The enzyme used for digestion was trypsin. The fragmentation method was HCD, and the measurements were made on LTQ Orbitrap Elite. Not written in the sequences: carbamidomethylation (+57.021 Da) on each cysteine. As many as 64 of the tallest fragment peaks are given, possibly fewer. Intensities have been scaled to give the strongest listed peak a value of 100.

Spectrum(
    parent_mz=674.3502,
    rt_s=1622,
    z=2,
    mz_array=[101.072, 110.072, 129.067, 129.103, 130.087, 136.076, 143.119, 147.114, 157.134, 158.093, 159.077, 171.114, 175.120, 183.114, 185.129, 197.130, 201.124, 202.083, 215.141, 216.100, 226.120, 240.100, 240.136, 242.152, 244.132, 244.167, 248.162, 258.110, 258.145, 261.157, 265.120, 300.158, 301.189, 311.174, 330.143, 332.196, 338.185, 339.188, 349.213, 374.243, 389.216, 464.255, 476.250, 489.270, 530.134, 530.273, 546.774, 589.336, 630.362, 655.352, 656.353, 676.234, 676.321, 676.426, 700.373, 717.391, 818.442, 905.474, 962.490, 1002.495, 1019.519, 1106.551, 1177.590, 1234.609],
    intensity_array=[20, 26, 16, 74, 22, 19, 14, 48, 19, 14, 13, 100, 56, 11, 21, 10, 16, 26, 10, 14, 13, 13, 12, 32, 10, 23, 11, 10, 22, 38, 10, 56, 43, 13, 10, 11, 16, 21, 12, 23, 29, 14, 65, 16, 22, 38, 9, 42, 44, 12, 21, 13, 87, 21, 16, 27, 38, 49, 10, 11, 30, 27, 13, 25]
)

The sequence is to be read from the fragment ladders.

Precursor: m/z 674.3502; charge: 2+; neutral mass: 1346.686 Da.

y series read C-terminus first; origin at water plus a proton (19.018):
y1 147.114: +128.096 = K
y3 332.196: +185.082 = tentatively A + N, or G + Q, order unknown
y4 389.216: +57.020 = G
y5 476.250: +87.034 = S
y6 589.336: +113.086 = L/I
y7 717.391: +128.055 = Q
y8 818.442: +101.051 = T
y9 905.474: +87.032 = S
y10 1019.519: +114.045 = N
y11 1106.551: +87.032 = S
y12 1177.590: +71.039 = A
y13 1234.609: +57.019 = G
Interval from the last y ion to the full peptide (MH+): 113.08 = L/I

b series from the N-terminal end, starting value H+ (1.007):
b2 171.114: +170.107 = tentatively A + V, or G + L/I, order unknown
b3 242.152: +71.038 = A

These steps get as far as LGASNSTQLSG<185.082>K, leaving the gaps open. L = Leu or Ile.

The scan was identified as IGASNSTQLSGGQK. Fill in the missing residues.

The gap of 185.082 is GQ, calculated 185.080.
The peptide's calculated mass is 1346.679 Da.

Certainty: 99%
Explained peaks: {"imm. Q": 101.072, "y1-H2O": 129.103, "y1-NH3": 130.087, "a2": 143.119, "y1": 147.114, "b2": 171.114, "int(SGG)": 202.083, "int(GAS)": 216.100, "b3": 242.152, "y2-NH3": 258.145, "b4-H2O": 311.174, "int(GASN)": 330.143, "y3": 332.196, "y4": 389.216, "y5": 476.250, "y6": 589.336, "y7-NH3": 700.373, "y7": 717.391, "y8": 818.442, "y9": 905.474, "y10-NH3": 1002.495, "y10": 1019.519, "y11": 1106.551, "y12": 1177.590, "y13": 1234.609}